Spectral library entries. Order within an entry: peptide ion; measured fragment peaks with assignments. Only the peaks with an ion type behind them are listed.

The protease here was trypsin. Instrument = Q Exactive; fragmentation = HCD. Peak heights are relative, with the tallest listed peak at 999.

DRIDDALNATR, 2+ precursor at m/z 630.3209
112.086 87 immonium R-17
157.108 56 y1-18
158.092 94 y1-17
175.118 999 y1
244.138 30 a2
255.107 48 b2-17
272.134 107 b2
500.245 24 b4
572.801 43 y10^2
615.268 22 b5
621.804 14 precursor-17^2
645.364 36 y6
760.391 23 y7
875.421 16 y8
Chance of being right: 0.99

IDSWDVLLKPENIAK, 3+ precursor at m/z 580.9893
129.102 666 y1-18
130.086 190 y1-17
147.113 205 y1
159.092 721 immonium W
200.140 174 y2-18
201.123 506 a2
218.150 234 y2
229.118 410 b2
328.187 196 internal DVL
341.146 345 internal PEN
371.135 219 internal DSW-18
389.146 695 internal DSW
401.182 111 internal WDV
445.277 213 y4
454.232 238 internal PENI
488.216 126 internal SWDV
504.173 299 internal DSWD
525.267 161 internal PENIA
653.366 79 y6-18
671.375 999 y6
799.465 411 y7
829.405 75 b7
912.554 218 y8
1025.637 236 y9
Chance of being right: 0.99